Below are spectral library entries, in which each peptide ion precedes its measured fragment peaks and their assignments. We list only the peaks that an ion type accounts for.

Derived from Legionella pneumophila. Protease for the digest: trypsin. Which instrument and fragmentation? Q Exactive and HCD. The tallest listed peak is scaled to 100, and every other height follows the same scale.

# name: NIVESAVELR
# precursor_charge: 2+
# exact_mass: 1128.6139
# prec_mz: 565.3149
m/z (Th) | Relative | Annotation
----- | ----- | -----
175.12 | 6 | y1+
185.16 | 2 | internal IV-CO
200.14 | 100 | a2+
201.12 | 5 | internal VE-CO
213.16 | 1 | internal IV
228.13 | 41 | b2+
229.12 | 6 | internal VE
271.18 | 1 | y2-NH3+
288.20 | 12 | y2+
309.19 | 2 | b3-H2O+
310.18 | 1 | b3-NH3+
327.20 | 9 | b3+
387.19 | 1 | internal VESA
417.25 | 4 | y3+
516.31 | 5 | y4+
587.35 | 6 | y5+
674.38 | 28 | y6+
785.42 | 6 | y7-H2O+
803.43 | 45 | y7+
884.48 | 2 | y8-H2O+
902.49 | 83 | y8+
$$$$
Reliability: 99%

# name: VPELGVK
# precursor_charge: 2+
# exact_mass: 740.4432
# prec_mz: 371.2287
m/z (Th) | Relative | Annotation
----- | ----- | -----
102.06 | 2 | imm E
129.10 | 19 | y1-H2O+
130.09 | 11 | y1-NH3+
147.11 | 19 | y1+
169.13 | 8 | a2+
197.13 | 6 | b2+
199.11 | 9 | internal PE-CO
227.10 | 19 | internal PE
246.18 | 2 | y2+
300.16 | 2 | internal ELG
303.20 | 11 | y3+
312.69 | 2 | y6-H2O++
321.69 | 100 | y6++
340.19 | 6 | internal PEL
397.21 | 9 | internal PELG
399.22 | 1 | internal ELGV
416.29 | 31 | y4+
468.28 | 17 | a5+
496.28 | 12 | b5+
527.32 | 6 | y5-H2O+
545.33 | 31 | y5+
624.37 | 2 | y6-H2O+
642.38 | 93 | y6+
$$$$
Reliability: 99%